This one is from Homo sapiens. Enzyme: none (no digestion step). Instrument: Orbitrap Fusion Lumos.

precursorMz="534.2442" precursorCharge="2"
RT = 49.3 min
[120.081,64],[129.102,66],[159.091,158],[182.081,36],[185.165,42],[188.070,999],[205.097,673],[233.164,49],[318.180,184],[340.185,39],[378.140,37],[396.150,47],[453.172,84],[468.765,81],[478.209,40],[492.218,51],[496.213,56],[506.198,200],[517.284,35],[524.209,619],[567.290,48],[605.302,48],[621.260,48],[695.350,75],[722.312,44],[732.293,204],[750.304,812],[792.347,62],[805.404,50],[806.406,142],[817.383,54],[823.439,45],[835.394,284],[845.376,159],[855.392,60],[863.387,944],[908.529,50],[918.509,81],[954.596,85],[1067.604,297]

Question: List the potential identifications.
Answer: EEHGAPELW
Reliability: near certain, 99%
Other contenders: none

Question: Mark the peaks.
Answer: y1 (205.10) | y2 (318.18) | b3 (396.15) | b4 (453.17) | b5 (524.21) | b6 (621.26) | b7 (750.30) | b8 (863.39) | b3-H2O (378.14) | b5-H2O (506.20) | b7-H2O (732.29) | b8-H2O (845.38) | a5 (496.21) | a7 (722.31) | a8 (835.39) | internal-PEL (340.19) | W immonium (159.09)

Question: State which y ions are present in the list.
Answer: y1 and y2.